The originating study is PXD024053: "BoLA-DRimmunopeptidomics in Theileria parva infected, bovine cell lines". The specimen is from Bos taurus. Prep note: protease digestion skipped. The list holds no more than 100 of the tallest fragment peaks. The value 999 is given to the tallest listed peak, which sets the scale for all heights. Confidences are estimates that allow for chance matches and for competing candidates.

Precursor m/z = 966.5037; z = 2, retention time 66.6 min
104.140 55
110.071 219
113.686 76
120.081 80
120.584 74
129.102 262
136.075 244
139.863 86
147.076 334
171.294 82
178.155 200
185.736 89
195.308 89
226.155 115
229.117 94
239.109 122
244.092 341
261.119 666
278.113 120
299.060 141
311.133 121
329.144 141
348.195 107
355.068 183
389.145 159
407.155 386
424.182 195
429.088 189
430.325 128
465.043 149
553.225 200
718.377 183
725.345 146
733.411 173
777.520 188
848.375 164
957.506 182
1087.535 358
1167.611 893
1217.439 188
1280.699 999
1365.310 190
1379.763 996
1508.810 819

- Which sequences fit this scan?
  EAQYILIHQALVEYNQ
Confidence: probable

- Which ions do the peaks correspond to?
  [(1280.699, "b11"), (1379.763, "b12"), (1167.611, "b10"), (1508.810, "b13"), (261.119, "y2"), (407.155, "y3-NH3"), (244.092, "y2-NH3"), (147.076, "y1"), (136.075, "imm(Y)"), (110.071, "imm(H)"), (553.225, "y4"), (424.182, "y3"), (718.377, "b6"), (329.144, "b3"), (311.133, "b3-H2O"), (278.113, "YN internal"), (229.117, "VE internal")]

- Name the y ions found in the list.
  y1, y2, y3 and y4.

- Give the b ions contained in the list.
  b3, b6, b10, b11, b12 and b13.